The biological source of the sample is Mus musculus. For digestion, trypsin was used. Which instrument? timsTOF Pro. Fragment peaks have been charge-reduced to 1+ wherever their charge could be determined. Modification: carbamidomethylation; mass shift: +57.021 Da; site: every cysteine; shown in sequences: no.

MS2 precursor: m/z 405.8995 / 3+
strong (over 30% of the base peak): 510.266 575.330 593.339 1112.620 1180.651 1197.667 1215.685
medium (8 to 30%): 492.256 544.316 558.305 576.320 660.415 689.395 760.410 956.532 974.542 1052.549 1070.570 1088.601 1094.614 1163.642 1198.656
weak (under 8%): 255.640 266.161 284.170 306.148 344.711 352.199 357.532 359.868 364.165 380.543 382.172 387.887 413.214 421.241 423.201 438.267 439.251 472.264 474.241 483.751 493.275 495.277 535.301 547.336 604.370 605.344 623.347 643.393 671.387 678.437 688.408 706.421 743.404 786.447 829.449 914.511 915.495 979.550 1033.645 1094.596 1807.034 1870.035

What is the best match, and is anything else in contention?
QIK(hib)HIPEHK
Chance of being right: 90%

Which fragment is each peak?
y2 284.17, y3 413.21, y4 510.27, y4++ 255.64, y5 623.35, y6 760.41, y7 974.54, y8++ 544.32, b4 593.34, b5 706.42, b8++ 535.30, y2-H2O 266.16, y4-H2O 492.26, y5-H2O 605.34, y7-H2O 956.53, b3-H2O 438.27, b3-NH3 439.25, b4-H2O 575.33, b4-NH3 576.32, b5-H2O 688.41, b5-NH3 689.40, b5-H2O++ 344.71, b6-NH3 786.45, b7-H2O 914.51, b7-NH3 915.50, b8-NH3 1052.55, precursor 1215.69, int K(hib)H 352.20